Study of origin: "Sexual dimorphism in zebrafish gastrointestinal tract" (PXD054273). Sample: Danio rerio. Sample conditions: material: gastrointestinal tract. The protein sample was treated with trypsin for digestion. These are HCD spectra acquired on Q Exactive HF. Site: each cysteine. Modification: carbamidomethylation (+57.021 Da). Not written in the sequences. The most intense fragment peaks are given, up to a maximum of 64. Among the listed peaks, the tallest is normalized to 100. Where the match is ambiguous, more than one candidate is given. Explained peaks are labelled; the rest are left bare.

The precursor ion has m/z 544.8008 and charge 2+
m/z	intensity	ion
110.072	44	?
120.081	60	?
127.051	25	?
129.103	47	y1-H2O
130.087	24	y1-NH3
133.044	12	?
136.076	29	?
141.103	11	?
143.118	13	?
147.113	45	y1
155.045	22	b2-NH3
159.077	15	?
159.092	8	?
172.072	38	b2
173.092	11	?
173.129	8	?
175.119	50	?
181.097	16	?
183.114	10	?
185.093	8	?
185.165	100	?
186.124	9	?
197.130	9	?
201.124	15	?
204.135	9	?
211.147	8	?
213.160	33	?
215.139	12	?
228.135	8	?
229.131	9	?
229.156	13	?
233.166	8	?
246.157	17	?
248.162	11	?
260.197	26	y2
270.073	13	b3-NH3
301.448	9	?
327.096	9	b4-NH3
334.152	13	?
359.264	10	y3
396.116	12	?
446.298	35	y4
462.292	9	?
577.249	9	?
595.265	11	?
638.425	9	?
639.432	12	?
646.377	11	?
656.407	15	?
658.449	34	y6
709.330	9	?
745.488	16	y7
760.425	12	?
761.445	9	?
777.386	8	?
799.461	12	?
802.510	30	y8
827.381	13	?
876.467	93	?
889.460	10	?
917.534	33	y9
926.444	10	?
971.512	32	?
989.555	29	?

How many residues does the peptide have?
Residue count: 11.

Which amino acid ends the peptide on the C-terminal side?
K, that is, lysine.

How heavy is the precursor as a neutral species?
1087.587 Da, i.e. (m/z − 1.00728) × 2.

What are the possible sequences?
{"GNDGSLVSVLK": "99%"}